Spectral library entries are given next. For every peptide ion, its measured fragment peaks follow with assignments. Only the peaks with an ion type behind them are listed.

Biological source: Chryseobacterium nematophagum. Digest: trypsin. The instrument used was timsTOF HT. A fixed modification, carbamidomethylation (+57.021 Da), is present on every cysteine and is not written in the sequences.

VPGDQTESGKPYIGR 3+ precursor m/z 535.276
345.226 8 y3
499.214 4 internal PGDQT
508.290 24 y4
588.316 4 y5-NH3
605.339 10 y5
609.320 6 y11-H2O²⁺
628.260 6 internal PGDQTE
675.839 5 y12²⁺
676.344 6 y12²⁺ isotope
704.348 27 y13²⁺
733.434 6 y6
790.456 12 y7
871.382 4 b9
877.490 23 y8
1006.531 6 y9
1107.580 12 y10
1218.630 7 y11-NH3
1235.640 12 y11
1389.686 8 y13-H2O
1407.696 31 y13
1486.731 5 y14-H2O
1504.750 100 y14
Conf.: very high, 99%

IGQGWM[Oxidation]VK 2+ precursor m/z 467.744
393.215 7 y3
572.322 14 y5-CH4SO
579.294 15 y4
636.318 32 y5
757.400 38 y7-CH4SO
764.374 16 y6
804.372 20 y7-NH3
821.400 100 y7
Conf.: very high, 99%